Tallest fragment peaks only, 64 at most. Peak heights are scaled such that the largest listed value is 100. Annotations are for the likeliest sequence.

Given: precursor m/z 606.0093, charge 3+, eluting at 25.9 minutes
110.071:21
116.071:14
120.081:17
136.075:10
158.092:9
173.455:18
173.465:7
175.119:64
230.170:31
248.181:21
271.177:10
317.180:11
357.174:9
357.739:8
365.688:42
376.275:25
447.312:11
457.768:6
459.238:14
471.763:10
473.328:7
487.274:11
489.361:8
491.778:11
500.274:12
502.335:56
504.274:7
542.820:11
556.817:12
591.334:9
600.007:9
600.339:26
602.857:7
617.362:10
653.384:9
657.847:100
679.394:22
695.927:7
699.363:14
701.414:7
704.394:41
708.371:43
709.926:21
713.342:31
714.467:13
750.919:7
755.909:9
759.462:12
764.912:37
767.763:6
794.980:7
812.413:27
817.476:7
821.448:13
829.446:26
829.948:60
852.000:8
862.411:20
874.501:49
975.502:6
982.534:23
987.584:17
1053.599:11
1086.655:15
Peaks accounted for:
| m/z | ion |
|---|---|
| 175.119 | y(1) |
| 502.335 | y(4) |
| 617.362 | y(5) |
| 704.394 | y(6) |
| 817.476 | y(7) |
| 874.501 | y(8) |
| 987.584 | y(9) |
| 1086.655 | y(10) |
| 679.394 | y(12)^2 |
| 459.238 | b(2) |
| 365.688 | b(4)^2 |
| 471.763 | b(6)^2 |
| 500.274 | b(7)^2 |
| 556.817 | b(8)^2 |
| 600.339 | b(9)^2 |
| 657.847 | b(10)^2 |
| 708.371 | b(11)^2 |
| 764.912 | b(12)^2 |
| 821.448 | b(13)^2 |
| 158.092 | y(1)-17 |
| 271.177 | y(2)-17 |
| 713.342 | b(4)-17 |
| 357.174 | b(4)-17^2 |
| 812.413 | b(5)-17 |
| 591.334 | b(9)-18^2 |
| 699.363 | b(11)-18^2 |
| 755.909 | b(12)-18^2 |
| 600.007 | precursor-18^3 |
| 230.170 | intact tag |
Possible sequences:
1) [+229.1629]-NDRDVLGISDTLIR: 0.99
Mods: a TMT 6/10/11-plex tag on the N-terminus; Molecular formula: C74[13C]4H135N22[15N]O26; Calculated mass: 1815.0053 Da; Precursor mass error: +0.4 ppm; Share of listed intensity explained: 61%; Bond coverage: 11 of 13; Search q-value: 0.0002; Organism: Homo sapiens

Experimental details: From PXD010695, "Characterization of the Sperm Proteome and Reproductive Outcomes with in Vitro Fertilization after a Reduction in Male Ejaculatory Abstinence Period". Origin (species): Homo sapiens. Sample details: material: sperm from semen; clinical group: normal. Digestion enzyme: trypsin. The instrument in this experiment was Orbitrap Fusion; ions were fragmented by HCD.